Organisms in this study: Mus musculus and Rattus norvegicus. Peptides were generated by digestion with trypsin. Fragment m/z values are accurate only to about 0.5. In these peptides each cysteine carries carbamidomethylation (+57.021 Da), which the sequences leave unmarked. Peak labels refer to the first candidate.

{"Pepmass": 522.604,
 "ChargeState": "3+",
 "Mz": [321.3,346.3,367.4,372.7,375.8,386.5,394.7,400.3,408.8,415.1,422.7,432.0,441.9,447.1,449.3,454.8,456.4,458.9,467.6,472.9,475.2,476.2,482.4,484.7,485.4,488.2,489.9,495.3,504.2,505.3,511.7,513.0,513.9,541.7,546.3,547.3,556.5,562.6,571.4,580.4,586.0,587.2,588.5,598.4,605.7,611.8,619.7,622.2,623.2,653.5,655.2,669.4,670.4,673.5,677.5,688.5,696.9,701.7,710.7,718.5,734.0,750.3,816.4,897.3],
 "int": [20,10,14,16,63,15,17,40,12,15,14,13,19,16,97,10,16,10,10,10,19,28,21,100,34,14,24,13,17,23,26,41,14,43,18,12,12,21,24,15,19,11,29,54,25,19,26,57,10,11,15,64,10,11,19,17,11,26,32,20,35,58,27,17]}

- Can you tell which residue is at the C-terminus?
  It is lysine (K).

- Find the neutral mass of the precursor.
  Applying (m/z − 1.00728) × 3 yields 1564.790 Da.

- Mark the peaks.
  346.3 y3+, 375.8 y6++, 408.8 b7++, 449.3 y7++, 472.9 b8++, 475.2 y4+, 484.7 y8++, 541.7 y9++, 546.3 b9++, 598.4 b5+, 622.2 y5+, 623.2 y5+ isotope, 669.4 b6+, 670.4 b6+ isotope, 710.7 b12++, 734.0 y12++, 750.3 y6+, 816.4 b7+

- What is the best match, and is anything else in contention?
  VKEQLAFQM(ox)EQAK
Reliability: 99%

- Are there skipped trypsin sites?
  1 skipped, after K2.

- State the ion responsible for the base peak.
  The peak at m/z 484.7 is assigned to y8++, which represents the last 8 residues (AFQMEQAK), charge 2+.

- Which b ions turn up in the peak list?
  b5, b6, b7, b8, b9 and b12.